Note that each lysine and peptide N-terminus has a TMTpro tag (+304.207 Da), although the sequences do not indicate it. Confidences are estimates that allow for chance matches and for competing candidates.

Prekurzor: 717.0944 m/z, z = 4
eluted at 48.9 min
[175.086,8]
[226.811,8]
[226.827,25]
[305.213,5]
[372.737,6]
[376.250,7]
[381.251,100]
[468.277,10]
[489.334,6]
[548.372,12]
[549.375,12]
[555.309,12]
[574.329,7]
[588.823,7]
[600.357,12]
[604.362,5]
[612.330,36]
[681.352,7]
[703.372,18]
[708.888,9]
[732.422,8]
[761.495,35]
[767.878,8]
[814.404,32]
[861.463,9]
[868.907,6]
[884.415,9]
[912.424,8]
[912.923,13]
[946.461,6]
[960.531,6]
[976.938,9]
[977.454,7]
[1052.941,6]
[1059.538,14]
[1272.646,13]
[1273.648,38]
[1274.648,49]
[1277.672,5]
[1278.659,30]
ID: YSGW(+15.99)VESSDNDEHYDPGKR
ID confidence: 0.90
PTMs: oxidation on W4 | Elemental formula: C112[13C]14H183N29[15N]4O43 | Theoretical neutral mass: 2864.3499 Da | Intensity explained: 47% | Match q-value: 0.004 | Measured neutral mass: 2864.348 Da | Stretches of unproven order: S8-D9, N10-E12, H13-D15, P16-R19
Peak labels: {"cleaved tag": 305.213, "y4-NH3++": 372.737, "y4++": 381.251, "b1": 468.277, "b2": 555.309, "y7++": 588.823, "b3": 612.330, "y4": 761.495, "y10++": 767.878, "b4": 814.404, "y12++": 868.907, "y13++": 912.424, "y13++ isotope": 912.923, "y14++": 976.938, "b15++": 1052.941}

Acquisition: The proteins were cleaved with trypsin. The instrument used was Orbitrap Fusion Lumos.